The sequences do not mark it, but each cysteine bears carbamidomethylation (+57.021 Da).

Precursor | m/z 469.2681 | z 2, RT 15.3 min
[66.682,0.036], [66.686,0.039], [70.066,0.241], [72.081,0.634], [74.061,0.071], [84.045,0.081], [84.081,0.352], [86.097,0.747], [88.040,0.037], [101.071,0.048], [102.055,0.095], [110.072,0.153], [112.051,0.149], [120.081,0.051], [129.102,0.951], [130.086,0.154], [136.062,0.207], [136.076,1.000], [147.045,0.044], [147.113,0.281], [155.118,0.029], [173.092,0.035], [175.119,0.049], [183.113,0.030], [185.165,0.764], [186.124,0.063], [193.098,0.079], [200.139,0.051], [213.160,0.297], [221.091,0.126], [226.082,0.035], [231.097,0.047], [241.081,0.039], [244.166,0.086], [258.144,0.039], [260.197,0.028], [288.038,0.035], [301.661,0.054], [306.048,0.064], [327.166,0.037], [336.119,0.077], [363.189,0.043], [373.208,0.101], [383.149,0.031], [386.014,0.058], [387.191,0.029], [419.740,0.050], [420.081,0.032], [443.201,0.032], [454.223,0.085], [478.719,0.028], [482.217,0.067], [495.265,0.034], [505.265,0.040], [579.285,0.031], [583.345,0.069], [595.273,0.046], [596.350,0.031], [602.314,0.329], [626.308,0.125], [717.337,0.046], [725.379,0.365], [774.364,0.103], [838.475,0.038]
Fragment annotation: 70.066 (P immonium), 72.081 (V immonium), 84.081 (K-17 immonium), 86.097 (L/I immonium), 110.072 (H immonium), 129.102 (y1-18), 130.086 (y1-17), 147.113 (y1), 185.165 (a2), 213.160 (b2), 244.166 (y2), 363.189 (y6^2), 383.149 (internal MNH), 419.740 (y7^2), 482.217 (internal VMNH), 495.265 (y4), 626.308 (y5), 725.379 (y6), 838.475 (y7)
Peptide: VIVMNHPK
Estimated confidence: high, 99%
Chemical formula: C42H72N12O10S; Error: +0.1 ppm; Matched intensity: 59%; Cleavages seen: 6 of 7; Neutral mass: 936.522 Da; Order not fixed by the main ion series: N5-H6

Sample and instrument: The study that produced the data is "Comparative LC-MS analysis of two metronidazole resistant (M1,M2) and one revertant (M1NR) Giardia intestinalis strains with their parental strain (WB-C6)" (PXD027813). Organism of origin: Giardia lamblia ATCC 50803. The sample: material: trophozoite cells; medium: TYI-S-33; strain: WB-C6; genotype: parental, metronidazole sensitive. Proteolysis: trypsin. Measured on Q Exactive Plus (HCD).